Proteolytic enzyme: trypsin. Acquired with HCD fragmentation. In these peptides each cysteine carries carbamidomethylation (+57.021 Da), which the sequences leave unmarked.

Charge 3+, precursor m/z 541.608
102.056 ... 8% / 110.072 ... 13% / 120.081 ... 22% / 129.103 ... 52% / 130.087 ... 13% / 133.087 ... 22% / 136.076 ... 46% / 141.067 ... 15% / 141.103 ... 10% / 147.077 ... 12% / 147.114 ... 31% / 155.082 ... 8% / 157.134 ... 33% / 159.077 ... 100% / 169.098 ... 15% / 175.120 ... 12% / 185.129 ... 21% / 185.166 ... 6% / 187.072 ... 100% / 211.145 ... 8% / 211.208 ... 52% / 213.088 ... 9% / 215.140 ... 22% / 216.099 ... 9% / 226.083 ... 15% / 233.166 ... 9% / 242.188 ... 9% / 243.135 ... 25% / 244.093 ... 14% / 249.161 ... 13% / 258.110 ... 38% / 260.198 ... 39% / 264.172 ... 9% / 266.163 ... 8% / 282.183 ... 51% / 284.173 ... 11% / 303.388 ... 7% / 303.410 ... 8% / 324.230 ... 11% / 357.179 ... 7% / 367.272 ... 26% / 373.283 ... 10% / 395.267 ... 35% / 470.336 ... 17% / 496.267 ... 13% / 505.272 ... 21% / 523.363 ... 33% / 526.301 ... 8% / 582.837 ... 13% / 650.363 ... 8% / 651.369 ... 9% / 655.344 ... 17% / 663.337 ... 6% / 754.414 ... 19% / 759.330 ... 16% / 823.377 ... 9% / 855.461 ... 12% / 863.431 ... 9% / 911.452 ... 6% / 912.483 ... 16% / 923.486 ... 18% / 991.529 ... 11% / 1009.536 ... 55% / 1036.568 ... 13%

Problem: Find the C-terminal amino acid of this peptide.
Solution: Lysine [K].

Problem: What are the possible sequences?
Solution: DAALENPGTVEELHK (almost certain, 99%)

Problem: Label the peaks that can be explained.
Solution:
- 147.114: y1
- 284.173: y2
- 526.301: y4
- 655.344: y5
- 754.414: y6
- 855.461: y7
- 912.483: y8
- 1009.536: y9
- 505.272: y9(2+)
- 187.072: b2
- 258.110: b3
- 129.103: y1-H2O
- 130.087: y1-NH3
- 266.163: y2-H2O
- 991.529: y9-H2O
- 496.267: y9-H2O(2+)
- 159.077: a2
- 357.179: int. LEN
- 102.056: immonium E
- 110.072: immonium H